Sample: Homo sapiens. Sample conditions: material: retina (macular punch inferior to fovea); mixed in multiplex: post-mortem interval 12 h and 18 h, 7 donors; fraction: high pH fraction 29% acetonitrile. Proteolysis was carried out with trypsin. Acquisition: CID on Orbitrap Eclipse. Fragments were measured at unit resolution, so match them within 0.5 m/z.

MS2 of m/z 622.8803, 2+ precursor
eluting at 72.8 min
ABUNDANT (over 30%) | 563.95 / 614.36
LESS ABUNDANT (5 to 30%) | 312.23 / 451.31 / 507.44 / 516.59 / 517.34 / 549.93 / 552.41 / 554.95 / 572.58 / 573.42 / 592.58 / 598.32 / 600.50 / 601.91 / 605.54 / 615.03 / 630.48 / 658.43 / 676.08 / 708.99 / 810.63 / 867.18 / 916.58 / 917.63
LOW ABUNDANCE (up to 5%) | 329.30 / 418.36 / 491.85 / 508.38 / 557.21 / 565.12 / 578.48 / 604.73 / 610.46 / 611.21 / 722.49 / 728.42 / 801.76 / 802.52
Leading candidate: (+304.21)-LVINGNPIT (secure)
Formula: C50[13C]7H98N12[15N]2O16; Calculated mass: 1243.7461 Da; Intensity explained: 7%; Backbone bonds with an ion: 3 of 8; From protein: Glyceraldehyde-3-phosphate dehydrogenase (GAPDH, P04406); Residues: 67-75; Protein's organism: Homo sapiens
Interpreted peaks: y3-H2O = 312.23; b1 = 418.36; b2 = 517.34; y6-NH3 = 598.32; b3 = 630.48; y7 = 728.42